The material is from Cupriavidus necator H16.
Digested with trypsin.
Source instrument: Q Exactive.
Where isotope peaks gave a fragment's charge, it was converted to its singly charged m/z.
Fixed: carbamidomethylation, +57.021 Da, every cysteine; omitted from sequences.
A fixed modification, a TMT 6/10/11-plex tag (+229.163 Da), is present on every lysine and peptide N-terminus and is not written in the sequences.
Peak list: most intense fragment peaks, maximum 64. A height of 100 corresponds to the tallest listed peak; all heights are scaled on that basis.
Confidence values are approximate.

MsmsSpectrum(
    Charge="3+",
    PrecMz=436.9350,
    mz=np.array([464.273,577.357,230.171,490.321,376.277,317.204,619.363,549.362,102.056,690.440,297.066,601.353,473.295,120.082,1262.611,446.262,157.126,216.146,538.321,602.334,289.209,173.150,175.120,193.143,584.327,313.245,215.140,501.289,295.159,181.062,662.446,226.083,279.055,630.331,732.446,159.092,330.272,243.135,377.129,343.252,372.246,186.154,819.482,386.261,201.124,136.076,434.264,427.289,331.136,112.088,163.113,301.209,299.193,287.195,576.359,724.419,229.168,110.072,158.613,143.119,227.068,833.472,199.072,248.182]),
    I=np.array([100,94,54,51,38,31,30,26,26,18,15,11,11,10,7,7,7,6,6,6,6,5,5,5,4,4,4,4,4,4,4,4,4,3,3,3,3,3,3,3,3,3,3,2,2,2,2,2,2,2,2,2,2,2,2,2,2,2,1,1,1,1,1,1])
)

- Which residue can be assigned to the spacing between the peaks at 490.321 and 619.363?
  The match is glutamate (E): gap 129.042, residue mass 129.043.

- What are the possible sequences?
  * SFLLENK (99%)

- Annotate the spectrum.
  102.056 = imm(E) | 120.082 = imm(F) | 215.140 = internal LE-CO | 230.171 = tag ion | 243.135 = internal LE | 289.209 = a1 | 317.204 = b1 | 376.277 = y1 | 446.262 = b2-H2O | 464.273 = b2 | 473.295 = y2-NH3 | 490.321 = y2 | 549.362 = a3 | 577.357 = b3 | 601.353 = y3-H2O | 602.334 = y3-NH3 | 619.363 = y3 | 662.446 = a4 | 690.440 = b4 | 732.446 = y4 | 819.482 = b5

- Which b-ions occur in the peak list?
  b1, b2, b3, b4 and b5.

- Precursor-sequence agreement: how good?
  Compared with the calculated m/z (436.9358), the error amounts to -1.8 ppm.

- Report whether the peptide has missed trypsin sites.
  No missed cleavages.

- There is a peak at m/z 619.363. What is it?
  m/z 619.363, ion y3, the last 3 residues (ENK), charge 1+.